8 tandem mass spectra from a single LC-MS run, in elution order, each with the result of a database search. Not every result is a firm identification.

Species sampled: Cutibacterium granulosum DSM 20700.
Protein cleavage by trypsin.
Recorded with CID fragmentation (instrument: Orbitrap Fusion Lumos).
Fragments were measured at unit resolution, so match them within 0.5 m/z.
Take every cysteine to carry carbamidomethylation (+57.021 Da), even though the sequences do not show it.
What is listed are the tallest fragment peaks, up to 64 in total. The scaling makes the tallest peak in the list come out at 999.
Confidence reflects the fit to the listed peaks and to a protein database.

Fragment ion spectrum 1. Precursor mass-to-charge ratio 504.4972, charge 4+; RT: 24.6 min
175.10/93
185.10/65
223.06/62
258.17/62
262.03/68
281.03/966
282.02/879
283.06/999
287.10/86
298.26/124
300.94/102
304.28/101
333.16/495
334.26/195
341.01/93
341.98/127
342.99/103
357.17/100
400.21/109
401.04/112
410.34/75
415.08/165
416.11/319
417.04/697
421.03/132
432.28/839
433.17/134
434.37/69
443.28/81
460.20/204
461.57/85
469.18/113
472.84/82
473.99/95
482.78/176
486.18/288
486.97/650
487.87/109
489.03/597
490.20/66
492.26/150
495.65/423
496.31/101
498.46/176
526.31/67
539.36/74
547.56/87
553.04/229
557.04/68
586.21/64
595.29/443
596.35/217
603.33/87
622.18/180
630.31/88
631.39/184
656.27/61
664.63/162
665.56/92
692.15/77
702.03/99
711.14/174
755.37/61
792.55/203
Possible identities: {"LVHDAVLSHGGSSCYVADK": "50%"}
Annotated peaks:
- a(2), 185.10
- y(2), 262.03
- y(5)++, 298.26
- y(3), 333.16
- y(4), 432.28
- y(4) iso1, 433.17
- b(9)++, 486.97
- y(5), 595.29
- y(5) iso1, 596.35
- b(14)-H2O++, 702.03
- b(14)++, 711.14
- y(6), 755.37
- b(15)++, 792.55

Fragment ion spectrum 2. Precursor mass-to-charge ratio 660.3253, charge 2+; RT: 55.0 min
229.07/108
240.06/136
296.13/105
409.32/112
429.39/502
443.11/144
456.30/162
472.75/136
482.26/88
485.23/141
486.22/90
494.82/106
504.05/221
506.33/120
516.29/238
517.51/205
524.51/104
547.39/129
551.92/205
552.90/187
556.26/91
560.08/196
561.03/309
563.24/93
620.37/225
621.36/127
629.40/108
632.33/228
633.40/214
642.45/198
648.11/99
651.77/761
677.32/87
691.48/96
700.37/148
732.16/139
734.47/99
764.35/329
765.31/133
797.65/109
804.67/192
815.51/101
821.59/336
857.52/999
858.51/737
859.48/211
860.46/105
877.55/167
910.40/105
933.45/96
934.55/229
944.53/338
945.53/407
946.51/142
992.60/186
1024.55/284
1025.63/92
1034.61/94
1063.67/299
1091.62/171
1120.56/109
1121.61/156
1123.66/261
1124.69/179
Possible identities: {"IDVDLSTADGWK": "70%"}
Annotated peaks:
- b(2), 229.07
- b(4), 443.11
- b(5), 556.26
- y(6), 677.32
- y(7), 764.35
- y(7) iso1, 765.31
- b(8), 815.51
- y(8), 877.55
- y(9), 992.60
- y(10), 1091.62

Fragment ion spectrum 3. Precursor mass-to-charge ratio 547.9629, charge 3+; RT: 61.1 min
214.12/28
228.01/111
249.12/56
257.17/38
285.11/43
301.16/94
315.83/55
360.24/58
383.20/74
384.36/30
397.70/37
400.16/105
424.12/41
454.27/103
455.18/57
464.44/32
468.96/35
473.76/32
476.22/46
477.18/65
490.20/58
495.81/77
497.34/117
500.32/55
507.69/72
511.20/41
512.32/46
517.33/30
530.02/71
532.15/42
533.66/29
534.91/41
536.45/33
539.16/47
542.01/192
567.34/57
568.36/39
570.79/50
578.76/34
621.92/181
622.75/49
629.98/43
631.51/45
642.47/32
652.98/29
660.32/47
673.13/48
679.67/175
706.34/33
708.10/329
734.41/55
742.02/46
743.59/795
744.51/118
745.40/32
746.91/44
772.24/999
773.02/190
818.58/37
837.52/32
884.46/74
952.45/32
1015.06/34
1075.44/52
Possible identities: unidentified

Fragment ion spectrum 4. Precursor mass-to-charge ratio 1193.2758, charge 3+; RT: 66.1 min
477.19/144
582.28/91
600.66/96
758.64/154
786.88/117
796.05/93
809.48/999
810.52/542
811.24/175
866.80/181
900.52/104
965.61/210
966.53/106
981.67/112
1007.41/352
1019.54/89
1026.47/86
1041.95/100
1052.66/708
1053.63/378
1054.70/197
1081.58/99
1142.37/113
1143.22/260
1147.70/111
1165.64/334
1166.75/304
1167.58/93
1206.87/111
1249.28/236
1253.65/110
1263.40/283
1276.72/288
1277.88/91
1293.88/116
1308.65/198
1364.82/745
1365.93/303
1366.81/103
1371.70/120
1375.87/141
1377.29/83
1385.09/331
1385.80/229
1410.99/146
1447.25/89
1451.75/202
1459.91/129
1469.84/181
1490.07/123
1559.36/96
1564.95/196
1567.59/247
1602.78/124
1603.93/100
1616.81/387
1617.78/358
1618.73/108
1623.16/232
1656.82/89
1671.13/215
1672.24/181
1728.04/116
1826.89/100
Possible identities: {"HVHATIVGEHGDSEFPLWSIAQISGVPIHEWK via the M+1 peak": "90%"}
Mods: none
Molecular formula: C165H242N44O46
Share of listed intensity explained: 68%
Annotated peaks:
- b(7), 758.64
- y(6), 809.48
- y(6) iso1, 810.52
- y(8), 965.61
- y(8) iso1, 966.53
- b(18)++, 1007.41
- y(9), 1052.66
- y(9) iso1, 1053.63
- b(10), 1081.58
- y(10)-H2O or y(31)+++, 1147.70
- y(10), 1165.64
- y(10) iso1, 1166.75
- b(22)++, 1206.87
- b(12), 1253.65
- b(23)++, 1263.40
- y(11)-NH3, 1276.72
- y(11)-NH3 iso1, 1277.88
- y(11), 1293.88
- y(12), 1364.82
- y(12) iso1, 1365.93
- b(26)-H2O++, 1375.87
- b(26)++, 1385.09
- b(14)-H2O, 1451.75
- y(26)++ or y(13)-H2O, 1459.91
- b(14), 1469.84
- b(28)++, 1490.07
- y(14), 1564.95
- y(29)++, 1602.78
- b(15), 1616.81
- b(15) iso1, 1617.78
- b(30)++, 1623.16
- y(30)++, 1671.13
- b(17), 1826.89

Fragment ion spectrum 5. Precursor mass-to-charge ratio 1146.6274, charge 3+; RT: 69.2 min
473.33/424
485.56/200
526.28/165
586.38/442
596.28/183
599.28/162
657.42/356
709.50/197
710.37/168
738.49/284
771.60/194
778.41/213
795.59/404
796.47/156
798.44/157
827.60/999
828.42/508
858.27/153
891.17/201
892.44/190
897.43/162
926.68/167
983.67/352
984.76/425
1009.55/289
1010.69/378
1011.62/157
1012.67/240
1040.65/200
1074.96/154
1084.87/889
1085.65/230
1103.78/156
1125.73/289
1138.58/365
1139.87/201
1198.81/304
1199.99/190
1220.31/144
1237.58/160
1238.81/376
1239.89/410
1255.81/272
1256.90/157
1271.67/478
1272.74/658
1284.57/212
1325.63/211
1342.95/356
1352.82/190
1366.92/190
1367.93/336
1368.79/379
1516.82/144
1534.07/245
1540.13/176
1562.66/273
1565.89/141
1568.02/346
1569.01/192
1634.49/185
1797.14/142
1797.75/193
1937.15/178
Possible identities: unknown

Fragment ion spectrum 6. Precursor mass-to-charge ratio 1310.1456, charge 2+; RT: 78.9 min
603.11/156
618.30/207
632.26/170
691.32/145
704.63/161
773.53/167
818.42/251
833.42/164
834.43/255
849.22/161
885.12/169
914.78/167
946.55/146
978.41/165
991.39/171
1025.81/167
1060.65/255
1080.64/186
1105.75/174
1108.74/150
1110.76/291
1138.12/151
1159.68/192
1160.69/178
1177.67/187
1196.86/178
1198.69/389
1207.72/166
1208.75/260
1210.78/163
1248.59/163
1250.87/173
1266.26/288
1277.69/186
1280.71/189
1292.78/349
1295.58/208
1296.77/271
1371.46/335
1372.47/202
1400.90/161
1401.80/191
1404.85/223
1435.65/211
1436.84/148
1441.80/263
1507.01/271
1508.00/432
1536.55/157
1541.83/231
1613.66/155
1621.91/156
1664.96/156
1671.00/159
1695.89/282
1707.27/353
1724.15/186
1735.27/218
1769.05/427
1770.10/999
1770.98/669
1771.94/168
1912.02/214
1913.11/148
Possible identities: no peptide assigned

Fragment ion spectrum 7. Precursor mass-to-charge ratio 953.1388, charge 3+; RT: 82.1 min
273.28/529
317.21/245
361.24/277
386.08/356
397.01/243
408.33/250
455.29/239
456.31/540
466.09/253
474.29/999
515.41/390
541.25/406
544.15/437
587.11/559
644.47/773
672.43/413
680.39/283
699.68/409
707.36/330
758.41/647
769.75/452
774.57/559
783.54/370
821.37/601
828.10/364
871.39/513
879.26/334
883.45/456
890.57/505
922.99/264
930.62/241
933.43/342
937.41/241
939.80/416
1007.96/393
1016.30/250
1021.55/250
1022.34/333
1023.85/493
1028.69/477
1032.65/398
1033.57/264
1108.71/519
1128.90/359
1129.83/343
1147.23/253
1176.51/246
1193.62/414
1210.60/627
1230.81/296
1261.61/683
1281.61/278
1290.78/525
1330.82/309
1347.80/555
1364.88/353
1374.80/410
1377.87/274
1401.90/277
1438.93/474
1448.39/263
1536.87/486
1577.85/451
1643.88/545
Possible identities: {"FGEMEVWAMEAYGAAWALQELLTIK": "70%"}
Annotated peaks:
- y(3), 361.24
- y(4), 474.29
- y(13)++, 707.36
- b(7), 879.26
- y(9), 1028.69
- b(10), 1210.60
- b(11), 1281.61
- b(23)-H2O++, 1290.78
- b(15), 1643.88

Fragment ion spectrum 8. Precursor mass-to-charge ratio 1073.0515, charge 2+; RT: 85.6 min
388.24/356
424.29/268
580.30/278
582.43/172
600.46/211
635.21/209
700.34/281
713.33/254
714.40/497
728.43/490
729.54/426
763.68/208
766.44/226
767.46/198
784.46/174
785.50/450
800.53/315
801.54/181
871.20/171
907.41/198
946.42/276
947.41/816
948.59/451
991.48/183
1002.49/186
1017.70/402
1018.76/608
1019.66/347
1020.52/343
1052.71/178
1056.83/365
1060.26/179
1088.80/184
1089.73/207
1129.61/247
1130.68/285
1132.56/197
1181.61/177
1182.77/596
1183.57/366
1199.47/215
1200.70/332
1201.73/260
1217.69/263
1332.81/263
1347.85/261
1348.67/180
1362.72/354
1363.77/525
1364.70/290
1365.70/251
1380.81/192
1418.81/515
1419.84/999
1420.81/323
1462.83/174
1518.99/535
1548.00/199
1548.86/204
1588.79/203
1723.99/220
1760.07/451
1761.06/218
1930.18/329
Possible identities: none found